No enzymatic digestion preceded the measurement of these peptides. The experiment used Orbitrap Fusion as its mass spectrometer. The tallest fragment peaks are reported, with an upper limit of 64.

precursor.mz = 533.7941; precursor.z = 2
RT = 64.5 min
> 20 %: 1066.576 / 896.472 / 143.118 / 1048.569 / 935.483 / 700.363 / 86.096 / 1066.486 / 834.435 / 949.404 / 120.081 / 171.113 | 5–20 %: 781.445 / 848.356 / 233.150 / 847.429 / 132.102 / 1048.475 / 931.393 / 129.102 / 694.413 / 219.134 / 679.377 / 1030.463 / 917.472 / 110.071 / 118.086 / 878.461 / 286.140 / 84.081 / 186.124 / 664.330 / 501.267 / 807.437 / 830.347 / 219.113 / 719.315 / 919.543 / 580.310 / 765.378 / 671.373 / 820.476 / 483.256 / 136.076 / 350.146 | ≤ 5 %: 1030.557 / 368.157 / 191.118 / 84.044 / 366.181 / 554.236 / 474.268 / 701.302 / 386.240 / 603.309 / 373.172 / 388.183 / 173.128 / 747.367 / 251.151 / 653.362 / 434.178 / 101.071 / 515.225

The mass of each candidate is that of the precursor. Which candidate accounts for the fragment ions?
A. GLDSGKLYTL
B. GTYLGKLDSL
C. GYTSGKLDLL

A, namely GLDSGKLYTL. The b and y ion matches total 11 for A, 3 for B and 2 for C.

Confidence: high
Explained peaks: 84.081 K-NH3 immonium, 86.096 L/I immonium, 132.102 y1, 136.076 Y immonium, 143.118 a2, 171.113 b2, 233.150 y2, 286.140 b3, 373.172 b4, 386.240 internal-SGKL, 388.183 internal-DSGK, 653.362 b7-H2O, 671.373 b7, 694.413 y6, 781.445 y7, 834.435 b8, 878.461 y8-H2O, 896.472 y8, 917.472 b9-H2O, 935.483 b9, 1066.576 precursor